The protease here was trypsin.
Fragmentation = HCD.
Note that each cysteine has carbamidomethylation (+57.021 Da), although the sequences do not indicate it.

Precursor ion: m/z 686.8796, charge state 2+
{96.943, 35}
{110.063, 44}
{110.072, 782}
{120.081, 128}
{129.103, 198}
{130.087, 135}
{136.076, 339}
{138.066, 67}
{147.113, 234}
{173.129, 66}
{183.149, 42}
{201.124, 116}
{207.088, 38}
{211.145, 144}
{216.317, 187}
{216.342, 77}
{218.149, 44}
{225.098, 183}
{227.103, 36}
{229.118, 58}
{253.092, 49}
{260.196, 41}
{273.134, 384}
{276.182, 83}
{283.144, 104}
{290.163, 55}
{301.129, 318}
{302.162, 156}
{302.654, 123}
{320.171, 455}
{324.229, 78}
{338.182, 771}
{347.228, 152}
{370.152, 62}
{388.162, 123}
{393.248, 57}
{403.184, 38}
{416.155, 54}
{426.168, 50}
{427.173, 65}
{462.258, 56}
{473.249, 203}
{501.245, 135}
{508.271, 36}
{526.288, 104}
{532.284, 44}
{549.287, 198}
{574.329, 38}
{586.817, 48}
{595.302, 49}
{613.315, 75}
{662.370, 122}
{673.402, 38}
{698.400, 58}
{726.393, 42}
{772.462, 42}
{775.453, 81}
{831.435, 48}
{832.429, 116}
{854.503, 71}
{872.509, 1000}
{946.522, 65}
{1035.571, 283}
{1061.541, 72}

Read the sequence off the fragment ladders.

Charge 2+ and m/z 686.8796 put the neutral mass of the precursor at 1371.745 Da.

From a start of water plus a proton (19.018), the y ions read from the C-terminal end:
y1 147.113: +128.095 = K
y2 260.196: +113.083 = L/I
y3 347.228: +87.032 = S
y4 462.258: +115.030 = D
y5 549.287: +87.029 = S
y6 662.370: +113.083 = L/I
y7 775.453: +113.083 = L/I
y8 872.509: +97.056 = P
y9 1035.571: +163.062 = Y
What is left from the last y ion to MH+: 337.18 = a gap, left open

Start at 1.007 (a proton) and follow the b series from the N-terminus:
b2 201.124: +200.117 = a gap consistent with L/I + S, or T + V
b3 338.182: +137.058 = H
b4 501.245: +163.063 = Y

The steps fix {200.117}HYPLLSDSLK, where a mass stands for residues that they leave open. Each L may be isoleucine.

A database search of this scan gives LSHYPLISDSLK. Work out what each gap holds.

200.117 = LS (calculated 200.116)
The whole peptide comes to 1371.740 Da, against 1371.745 measured.

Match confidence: confident, 99%
Fragment annotation: [(110.07, "imm H"), (129.10, "y1-H2O"), (130.09, "y1-NH3"), (136.08, "imm Y"), (147.11, "y1"), (173.13, "a2"), (183.15, "internal PL-CO"), (201.12, "b2"), (207.09, "internal SH-H2O"), (211.15, "internal PL"), (225.10, "internal SH"), (260.20, "y2"), (273.13, "internal HY-CO"), (301.13, "internal HY"), (320.17, "b3-H2O"), (324.23, "internal PLI"), (338.18, "b3"), (347.23, "y3"), (370.15, "internal SHY-H2O"), (388.16, "internal SHY"), (403.18, "internal ISDS"), (462.26, "y4"), (473.25, "a4"), (501.25, "b4"), (526.29, "internal PLISD"), (549.29, "y5"), (586.82, "y10 2+"), (613.32, "internal PLISDS"), (662.37, "y6"), (775.45, "y7"), (854.50, "y8-H2O"), (872.51, "y8"), (1035.57, "y9")]